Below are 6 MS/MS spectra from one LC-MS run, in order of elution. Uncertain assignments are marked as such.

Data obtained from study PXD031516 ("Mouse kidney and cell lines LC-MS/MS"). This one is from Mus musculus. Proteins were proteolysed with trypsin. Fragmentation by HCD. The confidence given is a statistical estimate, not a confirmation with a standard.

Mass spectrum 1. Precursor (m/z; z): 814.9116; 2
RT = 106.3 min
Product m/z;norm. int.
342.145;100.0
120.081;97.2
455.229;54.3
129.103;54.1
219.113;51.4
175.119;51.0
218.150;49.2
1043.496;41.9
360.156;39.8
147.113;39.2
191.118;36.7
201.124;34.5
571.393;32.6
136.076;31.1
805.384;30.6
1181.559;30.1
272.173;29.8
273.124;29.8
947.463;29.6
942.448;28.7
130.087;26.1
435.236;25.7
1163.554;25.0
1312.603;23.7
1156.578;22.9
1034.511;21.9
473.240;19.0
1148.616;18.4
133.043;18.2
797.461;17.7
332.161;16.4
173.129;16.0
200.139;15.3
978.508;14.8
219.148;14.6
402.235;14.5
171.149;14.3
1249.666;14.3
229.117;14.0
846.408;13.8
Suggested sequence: [+27.9949]-FPSLLTHNENMVAK - 90%
Backbone bonds with an ion: 10 of 13
Annotated peaks:
147.113 → y1
218.150 → y2
805.384 → y7
942.448 → y8
1043.496 → y9
1156.578 → y10
273.124 → b2
360.156 → b3
473.240 → b4
1181.559 → b10
1312.603 → b11
129.103 → y1-H2O
130.087 → y1-NH3
200.139 → y2-H2O
201.124 → y2-NH3
342.145 → b3-H2O
455.229 → b4-H2O
1163.554 → b10-H2O
332.161 → a3
120.081 → immonium F

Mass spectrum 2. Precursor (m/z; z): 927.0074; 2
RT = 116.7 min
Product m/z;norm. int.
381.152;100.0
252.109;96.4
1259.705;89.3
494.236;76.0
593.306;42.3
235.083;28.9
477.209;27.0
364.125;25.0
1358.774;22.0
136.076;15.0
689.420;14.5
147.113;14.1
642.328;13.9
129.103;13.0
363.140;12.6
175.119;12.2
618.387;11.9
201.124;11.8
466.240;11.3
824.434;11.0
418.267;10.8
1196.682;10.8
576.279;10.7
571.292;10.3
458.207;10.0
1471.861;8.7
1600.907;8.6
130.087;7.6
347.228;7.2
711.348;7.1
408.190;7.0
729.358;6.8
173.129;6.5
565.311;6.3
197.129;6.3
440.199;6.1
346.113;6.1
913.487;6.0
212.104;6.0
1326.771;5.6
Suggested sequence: NHEIVPC[+57.0215]SLIASIASLK picked at isotope +1 - 99%
Backbone bonds with an ion: 9 of 16
Annotated peaks:
147.113 → y1
347.228 → y3
418.267 → y4
618.387 → y6
689.420 → y7
1259.705 → y12
1358.774 → y13
1471.861 → y14
1600.907 → y15
252.109 → b2
381.152 → b3
494.236 → b4
593.306 → b5
129.103 → y1-H2O
130.087 → y1-NH3
235.083 → b2-NH3
363.140 → b3-H2O
364.125 → b3-NH3
477.209 → b4-NH3
576.279 → b5-NH3
466.240 → a4
565.311 → a5
173.129 → int SL-CO
197.129 → int VP
201.124 → int SL
458.207 → int PC[+57.0215]SL
571.292 → int PC[+57.0215]SLI
642.328 → int PC[+57.0215]SLIA

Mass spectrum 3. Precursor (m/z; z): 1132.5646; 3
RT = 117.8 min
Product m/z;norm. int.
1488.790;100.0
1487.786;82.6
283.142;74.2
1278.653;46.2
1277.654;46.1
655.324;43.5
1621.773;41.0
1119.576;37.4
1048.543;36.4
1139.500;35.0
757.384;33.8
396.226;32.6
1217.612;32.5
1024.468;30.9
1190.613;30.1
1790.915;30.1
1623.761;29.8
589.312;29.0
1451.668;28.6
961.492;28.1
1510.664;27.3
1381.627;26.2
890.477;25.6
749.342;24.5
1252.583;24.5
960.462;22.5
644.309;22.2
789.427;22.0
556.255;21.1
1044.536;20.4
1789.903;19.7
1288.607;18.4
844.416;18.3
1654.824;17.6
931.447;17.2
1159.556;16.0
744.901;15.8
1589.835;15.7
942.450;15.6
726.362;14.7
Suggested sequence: FSAPGQLC[+57.0215]VPMTSNLGGSTPISAASATSLGHFTK picked at isotope +3 - 80%; FSAPGQLC[+57.0215]VPMTSN[+0.9840]LGGSTPISAASATSLGHFTK picked at isotope +2 - 10%
Annotated peaks, taking the likeliest candidate:
589.312 → y5
789.427 → y7
890.477 → y8
961.492 → y9
1048.543 → y10
1119.576 → y11
1190.613 → y12
1277.654 → y13
1487.786 → y15
1789.903 → y19
960.462 → b9
1623.761 → b33²⁺
1159.556 → y24-H2O²⁺
942.450 → b9-H2O
283.142 → int PGQ
396.226 → int PGQL
556.255 → int PGQLC[+57.0215]
644.309 → int PMTSNL
655.324 → int PGQLC[+57.0215]V
1278.653 → y13+i
1488.790 → y15+i
1790.915 → y19+i

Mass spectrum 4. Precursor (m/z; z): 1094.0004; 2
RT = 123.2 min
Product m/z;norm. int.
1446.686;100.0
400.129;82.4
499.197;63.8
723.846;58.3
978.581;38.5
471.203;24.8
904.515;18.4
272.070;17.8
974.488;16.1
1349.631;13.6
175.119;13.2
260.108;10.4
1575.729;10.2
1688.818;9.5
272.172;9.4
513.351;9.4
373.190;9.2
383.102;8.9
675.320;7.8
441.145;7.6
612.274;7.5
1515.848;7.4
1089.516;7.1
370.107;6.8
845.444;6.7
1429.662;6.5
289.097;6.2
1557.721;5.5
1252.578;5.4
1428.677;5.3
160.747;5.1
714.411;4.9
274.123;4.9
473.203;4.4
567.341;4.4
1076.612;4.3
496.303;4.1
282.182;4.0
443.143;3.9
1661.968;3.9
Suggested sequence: C[+57.0215]QQ[-17.0265]VLEPPYDEMFAAHLR - 60%; C[+57.0215]Q[-17.0265]QVLEPPYDEMFAAHLR - 15%
Annotated peaks, taking the likeliest candidate:
175.119 → y1
496.303 → y4
567.341 → y5
714.411 → y6
845.444 → y7
974.488 → y8
1089.516 → y9
1252.578 → y10
1349.631 → y11
675.320 → y11²⁺
1446.686 → y12
723.846 → y12²⁺
1575.729 → y13
1688.818 → y14
289.097 → b2
400.129 → b3
499.197 → b4
1428.677 → y12-H2O
1429.662 → y12-NH3
1557.721 → y13-H2O
272.070 → b2-NH3
383.102 → b3-NH3
471.203 → a4
473.203 → int PPYD

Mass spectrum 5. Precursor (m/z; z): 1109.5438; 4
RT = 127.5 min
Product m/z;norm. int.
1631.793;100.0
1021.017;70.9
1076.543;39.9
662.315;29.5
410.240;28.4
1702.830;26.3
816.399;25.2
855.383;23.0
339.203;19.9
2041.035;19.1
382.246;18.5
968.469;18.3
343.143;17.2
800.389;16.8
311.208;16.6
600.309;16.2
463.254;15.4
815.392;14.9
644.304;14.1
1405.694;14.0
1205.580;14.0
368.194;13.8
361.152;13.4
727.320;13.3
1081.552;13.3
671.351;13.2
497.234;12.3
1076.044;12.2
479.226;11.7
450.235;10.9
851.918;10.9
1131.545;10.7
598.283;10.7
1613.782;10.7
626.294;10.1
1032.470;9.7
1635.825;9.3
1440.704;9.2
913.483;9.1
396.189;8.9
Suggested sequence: EQGVTFPSGEVQEQLIC[+57.0215]SLYQPAGLAPESLEYIEAHGTGTK picked at isotope +1 - 90%
Backbone bonds with an ion: 14 of 40
Annotated peaks:
463.254 → y5
600.309 → y6
671.351 → y7
800.389 → y8
913.483 → y9
1076.543 → y10
1205.580 → y11
1405.694 → y13
1631.793 → y15
816.399 → y15²⁺
1702.830 → y16
851.918 → y16²⁺
2041.035 → y20
1021.017 → y20²⁺
662.315 → b6
1032.470 → b10
1131.545 → b11
1613.782 → y15-H2O
1076.044 → y21-H2O²⁺
396.189 → b4-H2O
497.234 → b5-H2O
644.304 → b6-H2O
339.203 → int PAGL
343.143 → int IC[+57.0215]S-H2O
361.152 → int IC[+57.0215]S
410.240 → int PAGLA
598.283 → int PSGEVQ

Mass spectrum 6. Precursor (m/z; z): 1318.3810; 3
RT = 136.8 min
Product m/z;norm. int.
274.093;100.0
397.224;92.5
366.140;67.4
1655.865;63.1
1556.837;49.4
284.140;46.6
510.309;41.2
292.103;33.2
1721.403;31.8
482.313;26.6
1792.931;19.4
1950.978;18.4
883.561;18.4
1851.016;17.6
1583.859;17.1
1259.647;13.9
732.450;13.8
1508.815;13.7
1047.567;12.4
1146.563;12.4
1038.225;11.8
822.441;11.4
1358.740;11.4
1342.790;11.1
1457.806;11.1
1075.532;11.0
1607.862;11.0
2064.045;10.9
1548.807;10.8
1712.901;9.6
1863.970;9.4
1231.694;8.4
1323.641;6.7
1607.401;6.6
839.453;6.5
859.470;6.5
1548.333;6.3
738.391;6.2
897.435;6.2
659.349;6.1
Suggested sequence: IPWLPMTPPTIQQALSIISAHPEAVLASESIQAAVDR picked at isotope +2 - 90%
Backbone bonds with an ion: 15 of 36
Annotated peaks:
659.349 → y6
859.470 → y8
1075.532 → y10
1146.563 → y11
1259.647 → y12
1358.740 → y13
1655.865 → y16
1792.931 → y17
1863.970 → y18
1950.978 → y19
2064.045 → y20
1556.837 → y30²⁺
1721.403 → y33²⁺
397.224 → b3
510.309 → b4
738.391 → b6
839.453 → b7
1548.333 → y30-NH3²⁺
1712.901 → y33-NH3²⁺
482.313 → a4
284.140 → int PW